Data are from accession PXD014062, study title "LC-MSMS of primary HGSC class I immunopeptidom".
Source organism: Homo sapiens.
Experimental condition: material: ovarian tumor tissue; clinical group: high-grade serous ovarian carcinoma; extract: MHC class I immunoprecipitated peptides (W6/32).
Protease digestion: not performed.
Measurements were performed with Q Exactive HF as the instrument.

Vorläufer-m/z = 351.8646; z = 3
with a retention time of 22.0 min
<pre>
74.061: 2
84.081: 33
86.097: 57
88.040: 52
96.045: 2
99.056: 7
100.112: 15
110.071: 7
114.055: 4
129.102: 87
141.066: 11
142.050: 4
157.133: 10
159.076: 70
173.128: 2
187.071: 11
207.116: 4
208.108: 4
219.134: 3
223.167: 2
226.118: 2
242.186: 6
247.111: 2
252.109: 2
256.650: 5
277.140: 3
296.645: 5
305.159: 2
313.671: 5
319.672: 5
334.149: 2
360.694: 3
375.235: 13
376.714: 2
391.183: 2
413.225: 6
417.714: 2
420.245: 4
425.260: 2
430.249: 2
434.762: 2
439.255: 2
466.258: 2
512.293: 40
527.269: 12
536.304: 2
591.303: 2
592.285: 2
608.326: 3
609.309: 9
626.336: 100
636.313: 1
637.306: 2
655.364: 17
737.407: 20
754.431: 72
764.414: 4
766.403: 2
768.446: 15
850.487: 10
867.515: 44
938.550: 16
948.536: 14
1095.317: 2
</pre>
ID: DALKNHRTV, confident
Elemental formula: C44H76N16O14; Theoretical neutral mass: 1052.5727 Da; Mass error: -0.7 ppm; Bond coverage: 7 of 8; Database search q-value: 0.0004; Source protein: Cytoplasmic dynein 2 heavy chain 1 (DYNC2H1, Q8NCM8); Species: Homo sapiens; Residues whose order the peaks leave open: T8-V9
Annotation: 74.061 imm T, 84.081 imm K-NH3, 86.097 imm L/I, 88.040 a1, 110.071 imm H, 159.076 a2, 187.071 b2, 219.134 y2, 242.186 LK internal, 252.109 NH internal, 256.650 y4++, 305.159 y5-NH3++, 313.671 y5++, 375.235 y3, 425.260 y7-H2O++, 512.293 y4, 536.304 KNHR internal, 608.326 y5-H2O, 609.309 y5-NH3, 626.336 y5, 737.407 y6-NH3, 754.431 y6, 850.487 y7-NH3, 867.515 y7, 938.550 y8